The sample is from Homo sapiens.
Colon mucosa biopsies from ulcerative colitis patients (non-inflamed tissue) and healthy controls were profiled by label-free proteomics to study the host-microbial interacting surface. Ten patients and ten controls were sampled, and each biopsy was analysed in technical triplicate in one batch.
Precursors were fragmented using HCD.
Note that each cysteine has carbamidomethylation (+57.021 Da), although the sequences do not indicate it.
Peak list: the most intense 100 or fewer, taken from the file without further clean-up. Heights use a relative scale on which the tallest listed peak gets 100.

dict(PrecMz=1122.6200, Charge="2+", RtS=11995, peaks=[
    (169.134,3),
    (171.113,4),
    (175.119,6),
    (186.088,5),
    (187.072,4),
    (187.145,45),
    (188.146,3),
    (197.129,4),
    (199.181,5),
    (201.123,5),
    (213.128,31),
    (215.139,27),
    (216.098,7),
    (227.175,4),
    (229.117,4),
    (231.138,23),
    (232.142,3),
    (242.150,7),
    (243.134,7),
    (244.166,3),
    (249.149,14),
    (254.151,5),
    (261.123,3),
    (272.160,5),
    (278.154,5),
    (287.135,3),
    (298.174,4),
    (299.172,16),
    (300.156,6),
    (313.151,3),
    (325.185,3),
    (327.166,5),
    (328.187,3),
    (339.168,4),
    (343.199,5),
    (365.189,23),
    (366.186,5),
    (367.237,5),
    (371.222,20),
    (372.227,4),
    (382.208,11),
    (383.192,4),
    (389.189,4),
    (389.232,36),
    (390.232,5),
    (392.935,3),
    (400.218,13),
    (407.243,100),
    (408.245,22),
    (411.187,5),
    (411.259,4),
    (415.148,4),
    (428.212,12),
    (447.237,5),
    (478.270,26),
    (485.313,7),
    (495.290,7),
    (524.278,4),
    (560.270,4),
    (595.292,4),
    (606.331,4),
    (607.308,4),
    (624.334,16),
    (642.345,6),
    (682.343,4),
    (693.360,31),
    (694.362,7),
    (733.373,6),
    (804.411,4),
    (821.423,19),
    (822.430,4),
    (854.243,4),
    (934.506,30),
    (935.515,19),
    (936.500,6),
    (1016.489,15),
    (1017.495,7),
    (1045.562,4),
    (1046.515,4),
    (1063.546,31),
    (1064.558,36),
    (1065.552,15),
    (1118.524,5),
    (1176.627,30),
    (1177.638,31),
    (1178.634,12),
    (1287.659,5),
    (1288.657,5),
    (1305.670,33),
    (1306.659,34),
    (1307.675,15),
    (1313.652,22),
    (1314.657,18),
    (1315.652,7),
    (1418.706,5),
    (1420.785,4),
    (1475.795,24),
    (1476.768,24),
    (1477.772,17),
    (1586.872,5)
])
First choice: LRRTLQ[Deamidated]GLEIELQSQLSMK, probability 0.85; alternatively LRRTLQGLEIELQSQLSMK selected as M+1, probability 0.10
Either deamidation, or the instrument picked a heavier isotope.
Modified residues: deamidation on Q6
Elemental formula: C96H170N28O31S
Calculated monoisotopic mass: 2243.2308 Da
Error: -2.4 ppm
Intensity explained: 34%
Bond coverage: 11 of 18
Measured neutral mass: 2243.225 Da
Peak labels (first sequence):
| m/z | ion |
|---|---|
| 1064.558 | y9 iso1 |
| 1305.670 | y11 |
| 1177.638 | y10 iso1 |
| 693.360 | y6 |
| 1063.546 | y9 |
| 934.506 | y8 |
| 1176.627 | y10 |
| 478.270 | y4 |
| 1475.795 | y13 |
| 365.189 | y3 |
| 821.423 | y7 |
| 935.515 | y8 iso1 |
| 1065.552 | y9 iso2 |
| 1178.634 | y10 iso2 |
| 694.362 | y6 iso1 |
| 300.156 | int(LQ[Deamidated]G) |
| 1287.659 | y11-H2O |
| 1288.657 | y11-H2O iso1 |
| 278.154 | y2 |
| 1046.515 | y9-NH3 |
| 606.331 | y5 |
| 822.430 | y7 iso1 |
| 261.123 | y2-NH3 |